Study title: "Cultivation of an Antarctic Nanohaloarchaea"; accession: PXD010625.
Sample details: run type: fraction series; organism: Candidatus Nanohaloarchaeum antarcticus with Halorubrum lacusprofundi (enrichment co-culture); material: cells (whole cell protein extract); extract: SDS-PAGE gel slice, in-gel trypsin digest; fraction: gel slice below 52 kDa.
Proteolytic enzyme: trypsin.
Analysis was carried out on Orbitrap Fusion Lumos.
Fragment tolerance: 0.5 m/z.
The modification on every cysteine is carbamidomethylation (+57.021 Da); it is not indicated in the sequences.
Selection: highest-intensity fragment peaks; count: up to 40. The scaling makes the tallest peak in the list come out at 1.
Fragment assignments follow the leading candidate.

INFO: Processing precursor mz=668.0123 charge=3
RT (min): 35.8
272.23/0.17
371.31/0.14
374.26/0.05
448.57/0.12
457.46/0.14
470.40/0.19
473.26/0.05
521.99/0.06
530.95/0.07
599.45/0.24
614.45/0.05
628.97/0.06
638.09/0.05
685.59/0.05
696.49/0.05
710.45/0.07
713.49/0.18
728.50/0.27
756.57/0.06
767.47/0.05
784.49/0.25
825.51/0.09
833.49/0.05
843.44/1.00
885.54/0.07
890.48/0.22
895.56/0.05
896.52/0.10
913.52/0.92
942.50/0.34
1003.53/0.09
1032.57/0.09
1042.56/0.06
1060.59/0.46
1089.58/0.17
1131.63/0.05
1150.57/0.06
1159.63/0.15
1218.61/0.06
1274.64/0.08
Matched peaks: 843.44 = y7, 913.52 = b8, 1060.59 = b9, 942.50 = y8, 728.50 = y6, 784.49 = b7, 599.45 = y5, 470.40 = y4, 713.49 = b6, 1089.58 = y9, 272.23 = y2, 1159.63 = b10, 457.46 = b8^2+, 371.31 = y3, 448.57 = b8-18^2+, 896.52 = b8-17, 1032.57 = a9, 825.51 = y7-18, 1274.64 = b11, 530.95 = b9^2+, 710.45 = y6-18, 521.99 = b9-18^2+, 1042.56 = b9-18, 628.97 = b11-18^2+, 1218.61 = y10, 756.57 = a7, 638.09 = b11^2+, 614.45 = b5, 696.49 = b6-17, 895.56 = b8-18
Proposed sequence: QIRDTVAEFVDEEVVPR
Assignment confidence: very high
Modifications: none
Precursor mass error: -0.8 ppm
Backbone bonds with an ion: 11 of 16
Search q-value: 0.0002